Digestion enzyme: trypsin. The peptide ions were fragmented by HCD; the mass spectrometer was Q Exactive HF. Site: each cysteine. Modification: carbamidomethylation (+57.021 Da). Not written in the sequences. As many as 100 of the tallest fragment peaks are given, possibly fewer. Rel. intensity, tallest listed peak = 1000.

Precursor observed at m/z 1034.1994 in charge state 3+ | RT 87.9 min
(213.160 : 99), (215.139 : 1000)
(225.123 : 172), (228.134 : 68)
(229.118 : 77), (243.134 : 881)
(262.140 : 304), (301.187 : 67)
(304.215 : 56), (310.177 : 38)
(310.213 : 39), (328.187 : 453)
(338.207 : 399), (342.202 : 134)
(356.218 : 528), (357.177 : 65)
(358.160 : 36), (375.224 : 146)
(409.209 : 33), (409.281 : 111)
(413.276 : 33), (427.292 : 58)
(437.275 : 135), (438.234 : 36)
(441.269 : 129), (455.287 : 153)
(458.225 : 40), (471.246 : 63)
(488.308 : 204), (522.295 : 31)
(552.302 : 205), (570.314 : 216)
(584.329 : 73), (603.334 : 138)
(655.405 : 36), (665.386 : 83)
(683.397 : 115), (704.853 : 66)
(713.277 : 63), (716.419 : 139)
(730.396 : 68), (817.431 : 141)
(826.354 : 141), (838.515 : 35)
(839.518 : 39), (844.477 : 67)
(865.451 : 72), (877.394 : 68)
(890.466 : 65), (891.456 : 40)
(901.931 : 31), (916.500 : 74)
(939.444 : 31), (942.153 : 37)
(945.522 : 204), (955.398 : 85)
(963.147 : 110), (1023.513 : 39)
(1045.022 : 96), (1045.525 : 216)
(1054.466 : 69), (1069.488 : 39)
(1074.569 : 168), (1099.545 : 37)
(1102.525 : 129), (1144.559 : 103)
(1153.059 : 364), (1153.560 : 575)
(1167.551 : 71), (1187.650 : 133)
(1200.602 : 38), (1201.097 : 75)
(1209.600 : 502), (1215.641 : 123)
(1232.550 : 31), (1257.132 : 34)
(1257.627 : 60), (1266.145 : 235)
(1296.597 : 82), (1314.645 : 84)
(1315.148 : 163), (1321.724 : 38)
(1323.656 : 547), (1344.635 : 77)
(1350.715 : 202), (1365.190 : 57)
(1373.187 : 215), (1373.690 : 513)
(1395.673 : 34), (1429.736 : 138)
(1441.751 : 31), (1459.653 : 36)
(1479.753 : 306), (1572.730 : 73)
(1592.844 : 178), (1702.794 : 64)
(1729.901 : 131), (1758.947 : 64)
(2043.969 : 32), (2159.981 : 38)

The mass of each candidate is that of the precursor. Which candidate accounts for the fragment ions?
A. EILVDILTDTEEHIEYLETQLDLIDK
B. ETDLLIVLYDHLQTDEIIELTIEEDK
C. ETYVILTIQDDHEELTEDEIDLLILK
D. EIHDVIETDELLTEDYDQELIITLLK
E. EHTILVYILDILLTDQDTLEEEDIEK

EILVDILTDTEEHIEYLETQLDLIDK (A). b and y ions matched in the spectrum: 27 for A, 2 for B, 0 for C, 3 for D and 0 for E.

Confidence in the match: 99%
Fragment annotation: 213.160 = internal LV, 215.139 = a2, 225.123 = b2-H2O, 229.118 = internal DI, 243.134 = b2, 262.140 = y2, 328.187 = internal LVD, 338.207 = b3-H2O, 342.202 = internal DIL, 356.218 = b3, 357.177 = internal QLD, 375.224 = y3, 427.292 = a4, 437.275 = b4-H2O, 441.269 = internal ILVD, 455.287 = b4, 458.225 = internal TQLD, 488.308 = y4, 552.302 = b5-H2O, 570.314 = b5, 603.334 = y5, 655.405 = a6, 665.386 = b6-H2O, 683.397 = b6, 716.419 = y6, 844.477 = y7, 865.451 = y14^2, 945.522 = y8, 1045.022 = y17^2, 1045.525 = y17^2+i, 1074.569 = y9, 1102.525 = y18^2, 1153.059 = y19^2, 1153.560 = y19^2+i, 1187.650 = y10, 1200.602 = y20-H2O^2, 1201.097 = y20-NH3^2, 1209.600 = y20^2, 1257.132 = y21-H2O^2, 1257.627 = y21-NH3^2, 1266.145 = y21^2, 1314.645 = y22-H2O^2, 1315.148 = y22-NH3^2, 1323.656 = y22^2, 1350.715 = y11, 1373.187 = y23^2, 1373.690 = y23^2+i, 1429.736 = y24^2, 1479.753 = y12, 1592.844 = y13, 1729.901 = y14